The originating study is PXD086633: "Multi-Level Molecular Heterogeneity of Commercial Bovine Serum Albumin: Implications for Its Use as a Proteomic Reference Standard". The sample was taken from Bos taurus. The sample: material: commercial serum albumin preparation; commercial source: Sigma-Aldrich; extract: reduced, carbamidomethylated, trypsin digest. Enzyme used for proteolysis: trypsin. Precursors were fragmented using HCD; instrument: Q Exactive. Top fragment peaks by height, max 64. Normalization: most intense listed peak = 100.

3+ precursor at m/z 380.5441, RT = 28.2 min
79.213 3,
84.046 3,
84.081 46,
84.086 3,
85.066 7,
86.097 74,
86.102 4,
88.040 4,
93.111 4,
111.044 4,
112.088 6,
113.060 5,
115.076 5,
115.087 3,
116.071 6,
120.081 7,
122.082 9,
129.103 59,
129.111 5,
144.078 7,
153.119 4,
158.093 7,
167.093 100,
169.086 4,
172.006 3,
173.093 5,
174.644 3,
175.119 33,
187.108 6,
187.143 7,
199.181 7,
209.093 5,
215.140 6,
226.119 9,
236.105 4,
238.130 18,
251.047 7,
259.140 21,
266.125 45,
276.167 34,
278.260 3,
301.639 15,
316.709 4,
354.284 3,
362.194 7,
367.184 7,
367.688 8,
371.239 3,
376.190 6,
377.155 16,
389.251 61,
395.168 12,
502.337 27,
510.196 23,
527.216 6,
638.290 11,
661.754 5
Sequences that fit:
  H(cam)AEDKLITR, 55%
  (cam)-HAEDKLITR, 15%
  something unlisted, 30%
Observed mass: 1138.610 Da
Fragment matches (best match): 84.046 is immonium E-18, 84.081 is immonium K-17, 86.097 is immonium L/I, 88.040 is immonium D, 112.088 is immonium R-17, 158.093 is y1-17, 167.093 is a1, 175.119 is y1, 187.143 is int IT-28, 215.140 is int IT, 238.130 is a2, 259.140 is y2-17, 266.125 is b2, 276.167 is y2, 367.184 is b6-18^2, 371.239 is y3-18, 376.190 is b6^2, 377.155 is b3-18, 389.251 is y3, 395.168 is b3, 502.337 is y4, 510.196 is b4, 638.290 is b5